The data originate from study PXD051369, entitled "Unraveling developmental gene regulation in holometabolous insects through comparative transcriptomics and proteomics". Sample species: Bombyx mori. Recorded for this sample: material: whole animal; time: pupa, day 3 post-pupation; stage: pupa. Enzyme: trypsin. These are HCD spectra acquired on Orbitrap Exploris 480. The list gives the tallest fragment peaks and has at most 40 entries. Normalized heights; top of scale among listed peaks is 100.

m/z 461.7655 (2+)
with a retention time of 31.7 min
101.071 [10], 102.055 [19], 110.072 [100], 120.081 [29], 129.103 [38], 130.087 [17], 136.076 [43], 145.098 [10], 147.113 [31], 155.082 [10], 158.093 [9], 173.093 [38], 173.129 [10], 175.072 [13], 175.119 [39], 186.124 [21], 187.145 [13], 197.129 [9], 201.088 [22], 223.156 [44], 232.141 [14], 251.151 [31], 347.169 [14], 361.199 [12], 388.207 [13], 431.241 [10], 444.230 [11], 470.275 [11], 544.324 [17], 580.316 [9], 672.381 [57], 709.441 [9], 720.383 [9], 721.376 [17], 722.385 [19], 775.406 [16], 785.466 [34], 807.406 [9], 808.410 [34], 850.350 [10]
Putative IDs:
1. HLQLAGGAR [firm, 99%]
Molecular formula: C39H67N15O11 | Precursor error: +2.2 ppm | Explained intensity: 41% | Bonds covered: 5 of 8 | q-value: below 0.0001 | Precursor neutral mass: 921.516 Da
Fragment assignments:
  101.071 Q immonium
  110.072 H immonium
  158.093 y1-NH3
  175.119 y1
  223.156 a2
  251.151 b2
  361.199 b3-H2O
  431.241 y5
  544.324 y6
  672.381 y7
  785.466 y8